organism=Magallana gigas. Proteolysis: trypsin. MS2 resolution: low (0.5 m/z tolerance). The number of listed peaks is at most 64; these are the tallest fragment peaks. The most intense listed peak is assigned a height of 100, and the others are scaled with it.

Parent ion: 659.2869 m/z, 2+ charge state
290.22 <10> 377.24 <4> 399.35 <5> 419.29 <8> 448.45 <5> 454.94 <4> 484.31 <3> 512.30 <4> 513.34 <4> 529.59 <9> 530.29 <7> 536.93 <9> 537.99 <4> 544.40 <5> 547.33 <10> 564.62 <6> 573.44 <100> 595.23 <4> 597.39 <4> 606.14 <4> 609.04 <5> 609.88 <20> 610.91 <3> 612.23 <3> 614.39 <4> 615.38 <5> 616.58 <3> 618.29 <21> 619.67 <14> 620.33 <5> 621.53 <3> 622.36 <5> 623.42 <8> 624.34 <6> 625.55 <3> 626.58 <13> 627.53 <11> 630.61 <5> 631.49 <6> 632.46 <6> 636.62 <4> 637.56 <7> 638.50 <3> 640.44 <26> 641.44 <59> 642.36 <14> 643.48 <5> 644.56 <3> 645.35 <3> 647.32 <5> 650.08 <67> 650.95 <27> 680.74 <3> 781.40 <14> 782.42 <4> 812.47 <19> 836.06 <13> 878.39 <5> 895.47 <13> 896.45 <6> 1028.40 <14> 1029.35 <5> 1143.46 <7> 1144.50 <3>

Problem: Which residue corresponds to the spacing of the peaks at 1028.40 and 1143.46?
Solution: The distance between the peaks is 115.06, which fits the residue mass of aspartate (D), 115.03.

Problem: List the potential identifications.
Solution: {"GDSYNYAKEDR": 0.99}

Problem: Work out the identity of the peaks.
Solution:
  573.44 y9 2+
  650.08 prec-H2O 2+
  618.29 y5
  781.40 y6
  1028.40 b9
  895.47 y7
  547.33 y4
  290.22 y2
  419.29 y3
  1143.46 b10
  896.45 y7 isotope
  1029.35 b9 isotope
  878.39 y7-NH3
  782.42 y6 isotope
  1144.50 b10 isotope

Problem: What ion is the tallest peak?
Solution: The m/z 573.44 peak is y9 2+, meaning the last 9 residues (SYNYAKEDR), charge 2+.

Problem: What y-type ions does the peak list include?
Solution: y2, y3, y4, y5, y6, y7 and y9.